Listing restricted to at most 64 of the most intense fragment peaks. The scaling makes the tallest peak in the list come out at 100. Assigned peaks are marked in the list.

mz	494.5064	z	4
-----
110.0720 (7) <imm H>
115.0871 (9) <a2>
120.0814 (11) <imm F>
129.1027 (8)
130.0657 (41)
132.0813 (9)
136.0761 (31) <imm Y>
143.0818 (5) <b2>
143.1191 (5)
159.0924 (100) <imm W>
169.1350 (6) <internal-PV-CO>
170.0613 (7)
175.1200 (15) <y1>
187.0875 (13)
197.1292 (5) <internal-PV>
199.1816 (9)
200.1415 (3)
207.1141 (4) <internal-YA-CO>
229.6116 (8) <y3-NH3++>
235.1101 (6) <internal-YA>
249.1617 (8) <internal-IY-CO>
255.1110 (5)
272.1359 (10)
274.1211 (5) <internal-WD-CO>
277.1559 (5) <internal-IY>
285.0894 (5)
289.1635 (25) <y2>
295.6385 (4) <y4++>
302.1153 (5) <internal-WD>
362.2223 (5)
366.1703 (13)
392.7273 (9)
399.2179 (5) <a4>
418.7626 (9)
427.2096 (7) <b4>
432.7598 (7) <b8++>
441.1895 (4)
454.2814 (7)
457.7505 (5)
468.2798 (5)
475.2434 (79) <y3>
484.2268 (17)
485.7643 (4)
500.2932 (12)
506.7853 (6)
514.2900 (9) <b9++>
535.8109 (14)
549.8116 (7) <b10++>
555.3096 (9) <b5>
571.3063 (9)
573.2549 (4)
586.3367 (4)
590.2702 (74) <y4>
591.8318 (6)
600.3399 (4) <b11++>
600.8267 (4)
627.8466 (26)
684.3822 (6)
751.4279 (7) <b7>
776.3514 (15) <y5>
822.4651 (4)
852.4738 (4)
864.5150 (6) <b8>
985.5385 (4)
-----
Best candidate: AAFHKPVIYATWDWNR (99%)
Molecular formula: C95H131N25O22
Precursor mass error: +3.3 ppm
Share of listed intensity explained: 63%
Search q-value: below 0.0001
Species: Nitratidesulfovibrio vulgaris
Order taken from the database: F3-H4, P6-V7

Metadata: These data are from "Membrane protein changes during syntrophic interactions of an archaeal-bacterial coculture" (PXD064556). Species in the dataset: Nitratidesulfovibrio vulgaris str. Hildenborough and Methanococcus maripaludis S2. Sample conditions: material: whole cells; medium: CCMA medium, anaerobic, 37 °C; time: stationary phase. Proteolysis was carried out with trypsin. Instrument and fragmentation method: Orbitrap Exploris 480, HCD.